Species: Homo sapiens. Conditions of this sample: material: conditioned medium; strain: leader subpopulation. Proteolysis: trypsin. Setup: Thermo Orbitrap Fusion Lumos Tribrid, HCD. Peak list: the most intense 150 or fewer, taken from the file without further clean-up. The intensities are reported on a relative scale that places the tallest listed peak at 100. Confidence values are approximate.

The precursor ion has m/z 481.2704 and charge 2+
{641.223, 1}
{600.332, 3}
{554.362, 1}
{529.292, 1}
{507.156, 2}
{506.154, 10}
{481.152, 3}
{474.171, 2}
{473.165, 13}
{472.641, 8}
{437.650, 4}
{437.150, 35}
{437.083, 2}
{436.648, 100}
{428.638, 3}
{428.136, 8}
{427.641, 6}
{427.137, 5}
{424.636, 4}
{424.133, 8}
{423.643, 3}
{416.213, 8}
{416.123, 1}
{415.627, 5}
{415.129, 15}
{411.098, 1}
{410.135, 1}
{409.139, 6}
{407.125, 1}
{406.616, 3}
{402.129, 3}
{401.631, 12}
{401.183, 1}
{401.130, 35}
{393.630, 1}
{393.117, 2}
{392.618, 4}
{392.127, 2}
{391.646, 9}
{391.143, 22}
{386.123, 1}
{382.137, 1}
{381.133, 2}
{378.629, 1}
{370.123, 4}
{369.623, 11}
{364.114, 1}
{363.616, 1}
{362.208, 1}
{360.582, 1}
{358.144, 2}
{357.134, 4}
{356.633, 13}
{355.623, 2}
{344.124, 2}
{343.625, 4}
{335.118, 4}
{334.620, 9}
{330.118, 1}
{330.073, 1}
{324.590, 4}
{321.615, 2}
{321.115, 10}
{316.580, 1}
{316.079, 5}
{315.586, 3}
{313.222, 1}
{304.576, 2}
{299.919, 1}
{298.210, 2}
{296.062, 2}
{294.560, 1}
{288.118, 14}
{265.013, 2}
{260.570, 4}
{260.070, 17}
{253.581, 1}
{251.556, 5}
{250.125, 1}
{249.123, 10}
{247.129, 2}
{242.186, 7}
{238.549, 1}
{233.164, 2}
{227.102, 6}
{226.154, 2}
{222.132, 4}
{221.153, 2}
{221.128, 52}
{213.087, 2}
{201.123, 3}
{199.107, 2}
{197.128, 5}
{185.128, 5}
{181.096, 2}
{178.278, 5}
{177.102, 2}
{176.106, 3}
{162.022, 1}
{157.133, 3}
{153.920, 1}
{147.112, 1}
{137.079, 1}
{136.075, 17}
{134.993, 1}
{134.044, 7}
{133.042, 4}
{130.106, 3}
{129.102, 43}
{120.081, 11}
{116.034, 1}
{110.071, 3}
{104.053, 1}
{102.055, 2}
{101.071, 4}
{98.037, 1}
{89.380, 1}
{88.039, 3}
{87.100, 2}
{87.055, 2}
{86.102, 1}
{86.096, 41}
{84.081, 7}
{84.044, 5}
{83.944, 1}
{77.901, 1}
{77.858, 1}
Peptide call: TFIAIKPDG (low, 50%)
Precursor neutral mass: 960.526 Da
Ions assigned: immonium K-17 84.081, immonium L/I 86.096, immonium L/I isotope 87.100, immonium D 88.039, immonium F 120.081, a2 221.128, a2 isotope 222.132, b2 249.123, b2 isotope 250.125, y3 288.118, IAI internal 298.210, AIK internal 313.222, b3 362.208, y4 416.213, y5 529.292, y6 600.332